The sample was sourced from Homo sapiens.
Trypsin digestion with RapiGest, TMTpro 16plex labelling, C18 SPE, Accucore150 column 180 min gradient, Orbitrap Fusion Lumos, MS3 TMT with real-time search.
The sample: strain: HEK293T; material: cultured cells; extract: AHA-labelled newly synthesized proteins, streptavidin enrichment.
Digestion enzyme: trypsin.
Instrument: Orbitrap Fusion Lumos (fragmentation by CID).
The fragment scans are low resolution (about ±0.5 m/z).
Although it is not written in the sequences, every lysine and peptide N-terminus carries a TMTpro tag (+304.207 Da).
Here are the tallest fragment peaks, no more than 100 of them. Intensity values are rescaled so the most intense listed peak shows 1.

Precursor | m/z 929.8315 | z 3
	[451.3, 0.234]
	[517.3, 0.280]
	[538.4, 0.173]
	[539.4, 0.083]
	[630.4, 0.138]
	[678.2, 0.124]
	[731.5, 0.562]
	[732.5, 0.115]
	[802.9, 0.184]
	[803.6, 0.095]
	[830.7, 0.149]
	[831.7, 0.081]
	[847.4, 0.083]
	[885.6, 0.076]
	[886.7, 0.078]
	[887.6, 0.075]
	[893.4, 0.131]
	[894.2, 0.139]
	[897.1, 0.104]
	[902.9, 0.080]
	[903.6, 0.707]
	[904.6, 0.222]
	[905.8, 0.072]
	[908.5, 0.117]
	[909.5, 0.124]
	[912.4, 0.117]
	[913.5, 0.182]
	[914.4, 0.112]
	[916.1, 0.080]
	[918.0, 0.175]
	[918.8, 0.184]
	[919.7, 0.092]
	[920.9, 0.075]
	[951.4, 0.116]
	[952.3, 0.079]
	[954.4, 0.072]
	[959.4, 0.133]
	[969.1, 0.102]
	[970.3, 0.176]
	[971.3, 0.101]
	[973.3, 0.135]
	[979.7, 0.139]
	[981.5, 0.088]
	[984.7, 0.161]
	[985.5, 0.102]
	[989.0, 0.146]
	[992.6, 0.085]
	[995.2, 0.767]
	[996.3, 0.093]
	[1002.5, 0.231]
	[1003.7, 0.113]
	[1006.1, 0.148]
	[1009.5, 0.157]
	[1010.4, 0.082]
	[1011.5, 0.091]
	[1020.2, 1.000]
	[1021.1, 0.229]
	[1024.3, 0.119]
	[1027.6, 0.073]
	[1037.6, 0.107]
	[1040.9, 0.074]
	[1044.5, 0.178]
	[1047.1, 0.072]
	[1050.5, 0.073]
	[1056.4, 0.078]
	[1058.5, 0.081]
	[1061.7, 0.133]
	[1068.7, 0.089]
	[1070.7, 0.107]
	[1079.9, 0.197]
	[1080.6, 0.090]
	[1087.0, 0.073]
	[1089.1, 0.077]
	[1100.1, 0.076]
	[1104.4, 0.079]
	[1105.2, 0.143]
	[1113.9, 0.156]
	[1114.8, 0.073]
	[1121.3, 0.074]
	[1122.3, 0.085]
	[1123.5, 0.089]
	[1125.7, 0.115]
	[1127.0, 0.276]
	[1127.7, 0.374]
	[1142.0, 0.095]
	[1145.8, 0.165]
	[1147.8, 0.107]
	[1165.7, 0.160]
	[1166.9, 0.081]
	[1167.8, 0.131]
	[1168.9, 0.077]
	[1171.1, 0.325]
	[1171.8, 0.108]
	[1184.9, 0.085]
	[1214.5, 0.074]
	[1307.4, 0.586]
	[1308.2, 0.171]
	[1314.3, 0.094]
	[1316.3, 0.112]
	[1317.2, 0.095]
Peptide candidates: {"ALDEGIPITSASYYATVTLDQVR": "99%"}
Mods: only the fixed ones; Elemental formula: C118[13C]7H200N28[15N]2O41; Share of listed intensity explained: 29%; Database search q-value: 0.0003; Source protein: Queuosine 5'-phosphate N-glycosylase/hydrolase (QNG1, Q5T6V5); Position in protein: 109-131; Neutral mass: 2786.473 Da; Order taken from the database: A1-I6, P7-Y13, Y14-T16, D20-V22
Identified fragments:
| m/z | ion |
|---|---|
| 517.3 | y4 |
| 630.4 | y5 |
| 731.5 | y6 |
| 732.5 | y6 M+1 |
| 830.7 | y7 |
| 831.7 | y7 M+1 |
| 903.6 | b6 |
| 904.6 | b6 M+1 |
| 979.7 | b16^2+ |
| 1020.2 | b17-H2O^2+ |
| 1079.9 | b18^2+ |
| 1165.7 | y10 |
| 1166.9 | y10 M+1 |
| 1307.4 | b22^2+ |